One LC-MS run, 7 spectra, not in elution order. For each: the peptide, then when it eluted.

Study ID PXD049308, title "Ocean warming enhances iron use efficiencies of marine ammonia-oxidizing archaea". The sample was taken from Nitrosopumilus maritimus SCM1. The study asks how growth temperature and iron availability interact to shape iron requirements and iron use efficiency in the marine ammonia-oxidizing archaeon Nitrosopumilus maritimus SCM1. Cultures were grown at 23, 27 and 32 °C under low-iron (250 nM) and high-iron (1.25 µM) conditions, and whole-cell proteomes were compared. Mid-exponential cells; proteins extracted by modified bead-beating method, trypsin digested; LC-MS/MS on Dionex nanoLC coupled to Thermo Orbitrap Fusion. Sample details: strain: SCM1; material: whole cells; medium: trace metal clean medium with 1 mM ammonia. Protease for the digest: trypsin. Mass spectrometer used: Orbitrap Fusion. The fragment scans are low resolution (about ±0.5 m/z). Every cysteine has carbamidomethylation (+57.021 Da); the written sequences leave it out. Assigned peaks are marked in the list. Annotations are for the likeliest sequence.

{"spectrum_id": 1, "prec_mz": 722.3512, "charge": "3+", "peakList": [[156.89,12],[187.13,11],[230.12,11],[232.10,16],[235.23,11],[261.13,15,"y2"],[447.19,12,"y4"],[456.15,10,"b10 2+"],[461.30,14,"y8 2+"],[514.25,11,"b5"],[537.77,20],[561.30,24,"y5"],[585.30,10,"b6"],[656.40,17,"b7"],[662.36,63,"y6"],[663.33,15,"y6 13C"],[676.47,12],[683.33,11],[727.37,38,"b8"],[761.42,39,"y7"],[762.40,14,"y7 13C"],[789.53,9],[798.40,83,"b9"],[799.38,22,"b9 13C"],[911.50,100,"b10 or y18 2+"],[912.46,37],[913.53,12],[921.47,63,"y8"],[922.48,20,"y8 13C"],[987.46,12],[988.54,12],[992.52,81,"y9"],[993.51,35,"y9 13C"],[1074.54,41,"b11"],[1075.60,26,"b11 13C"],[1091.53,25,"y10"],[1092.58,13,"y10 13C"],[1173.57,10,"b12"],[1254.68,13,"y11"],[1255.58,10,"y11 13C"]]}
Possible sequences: {"DPMGLAAAALYVACVTNGENK": "99%"}
Eluted at 53.2 min

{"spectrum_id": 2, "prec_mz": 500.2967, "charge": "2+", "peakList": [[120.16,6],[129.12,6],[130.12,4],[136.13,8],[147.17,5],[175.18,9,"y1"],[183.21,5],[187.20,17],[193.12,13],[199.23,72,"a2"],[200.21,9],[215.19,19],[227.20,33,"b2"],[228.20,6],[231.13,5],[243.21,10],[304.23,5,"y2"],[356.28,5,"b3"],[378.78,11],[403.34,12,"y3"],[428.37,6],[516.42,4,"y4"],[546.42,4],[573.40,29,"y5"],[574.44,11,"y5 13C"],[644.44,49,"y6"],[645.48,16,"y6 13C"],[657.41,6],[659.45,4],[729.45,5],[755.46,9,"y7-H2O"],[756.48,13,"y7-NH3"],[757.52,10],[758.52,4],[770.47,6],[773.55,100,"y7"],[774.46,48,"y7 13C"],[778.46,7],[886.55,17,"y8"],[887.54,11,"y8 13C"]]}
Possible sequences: {"LLEAGLVER": "99%"}
Eluted at 20.0 min

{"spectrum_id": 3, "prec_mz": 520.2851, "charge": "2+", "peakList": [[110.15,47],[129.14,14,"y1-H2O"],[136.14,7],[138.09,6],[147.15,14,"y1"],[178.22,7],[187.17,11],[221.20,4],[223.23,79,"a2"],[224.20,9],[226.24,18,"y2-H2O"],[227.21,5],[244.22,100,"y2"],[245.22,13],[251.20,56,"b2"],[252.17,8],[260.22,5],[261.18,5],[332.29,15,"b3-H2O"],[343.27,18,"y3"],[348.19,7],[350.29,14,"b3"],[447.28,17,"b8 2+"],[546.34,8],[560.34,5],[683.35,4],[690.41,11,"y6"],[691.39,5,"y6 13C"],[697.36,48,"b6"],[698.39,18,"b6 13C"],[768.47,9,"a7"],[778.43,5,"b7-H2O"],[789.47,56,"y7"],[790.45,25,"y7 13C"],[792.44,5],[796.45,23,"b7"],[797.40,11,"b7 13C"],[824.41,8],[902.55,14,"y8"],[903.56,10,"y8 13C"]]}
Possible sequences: {"HIVTMDVPK": "99%"}
Eluted at 13.4 min

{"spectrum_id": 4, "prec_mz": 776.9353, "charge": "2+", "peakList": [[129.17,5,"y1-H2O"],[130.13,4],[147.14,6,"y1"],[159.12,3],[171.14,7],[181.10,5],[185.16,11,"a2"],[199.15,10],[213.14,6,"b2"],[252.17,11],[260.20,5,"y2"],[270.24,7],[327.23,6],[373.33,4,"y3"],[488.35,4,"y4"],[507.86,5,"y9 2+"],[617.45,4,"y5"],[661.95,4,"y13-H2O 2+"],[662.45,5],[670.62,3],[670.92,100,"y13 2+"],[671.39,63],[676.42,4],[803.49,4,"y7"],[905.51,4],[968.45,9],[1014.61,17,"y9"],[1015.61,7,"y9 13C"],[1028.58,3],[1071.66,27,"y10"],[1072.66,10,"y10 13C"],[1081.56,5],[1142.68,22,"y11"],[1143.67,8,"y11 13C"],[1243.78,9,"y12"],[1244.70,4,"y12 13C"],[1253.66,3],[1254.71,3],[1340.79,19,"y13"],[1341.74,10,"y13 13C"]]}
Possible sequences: {"LVPTAGPNSVEDIIK": "99%"}
Eluted at 30.2 min

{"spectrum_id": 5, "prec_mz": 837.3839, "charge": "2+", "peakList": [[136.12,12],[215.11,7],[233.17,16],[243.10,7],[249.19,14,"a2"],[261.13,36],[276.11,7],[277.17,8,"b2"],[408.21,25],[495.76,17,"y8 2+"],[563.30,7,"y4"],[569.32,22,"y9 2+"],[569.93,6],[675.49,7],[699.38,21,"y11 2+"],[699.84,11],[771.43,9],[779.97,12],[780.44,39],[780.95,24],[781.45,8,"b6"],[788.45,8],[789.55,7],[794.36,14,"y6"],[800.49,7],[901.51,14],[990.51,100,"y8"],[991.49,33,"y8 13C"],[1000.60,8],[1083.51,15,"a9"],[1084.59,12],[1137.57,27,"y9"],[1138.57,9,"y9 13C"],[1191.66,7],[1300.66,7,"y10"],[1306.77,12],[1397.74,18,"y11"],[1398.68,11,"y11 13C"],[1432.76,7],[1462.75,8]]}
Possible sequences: {"YLPYFPVCANCNR": "99%"}
Eluted at 33.6 min

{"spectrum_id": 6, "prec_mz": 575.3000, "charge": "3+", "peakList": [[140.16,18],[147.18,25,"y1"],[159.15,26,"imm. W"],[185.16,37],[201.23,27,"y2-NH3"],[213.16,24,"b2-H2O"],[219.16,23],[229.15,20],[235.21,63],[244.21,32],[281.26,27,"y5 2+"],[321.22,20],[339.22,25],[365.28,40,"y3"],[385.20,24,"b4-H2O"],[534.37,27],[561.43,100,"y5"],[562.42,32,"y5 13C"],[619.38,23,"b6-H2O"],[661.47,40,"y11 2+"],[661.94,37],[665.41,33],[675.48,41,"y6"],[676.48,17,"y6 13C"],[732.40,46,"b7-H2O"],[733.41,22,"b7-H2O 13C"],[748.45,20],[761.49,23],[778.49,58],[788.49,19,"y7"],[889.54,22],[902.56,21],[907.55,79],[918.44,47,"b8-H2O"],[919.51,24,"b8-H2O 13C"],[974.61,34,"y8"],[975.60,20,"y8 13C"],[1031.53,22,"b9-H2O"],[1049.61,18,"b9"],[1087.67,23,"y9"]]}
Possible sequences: {"ETGDPHIWLNPVFAK": "99%"}
Eluted at 35.7 min

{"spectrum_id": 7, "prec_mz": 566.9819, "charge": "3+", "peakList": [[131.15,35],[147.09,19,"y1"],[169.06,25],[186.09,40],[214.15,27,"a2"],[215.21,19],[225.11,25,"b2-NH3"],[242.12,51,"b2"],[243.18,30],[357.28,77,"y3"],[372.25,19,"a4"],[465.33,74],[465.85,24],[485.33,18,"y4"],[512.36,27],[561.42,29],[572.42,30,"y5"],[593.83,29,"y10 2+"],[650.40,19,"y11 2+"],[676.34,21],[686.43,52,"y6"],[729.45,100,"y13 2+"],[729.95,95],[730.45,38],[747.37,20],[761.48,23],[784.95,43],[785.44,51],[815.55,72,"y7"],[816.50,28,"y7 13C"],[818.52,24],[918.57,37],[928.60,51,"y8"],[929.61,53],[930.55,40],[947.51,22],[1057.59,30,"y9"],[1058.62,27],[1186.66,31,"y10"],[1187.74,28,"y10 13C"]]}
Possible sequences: {"LQGTLEEIENSKPLK": "99%"}
Eluted at 24.4 min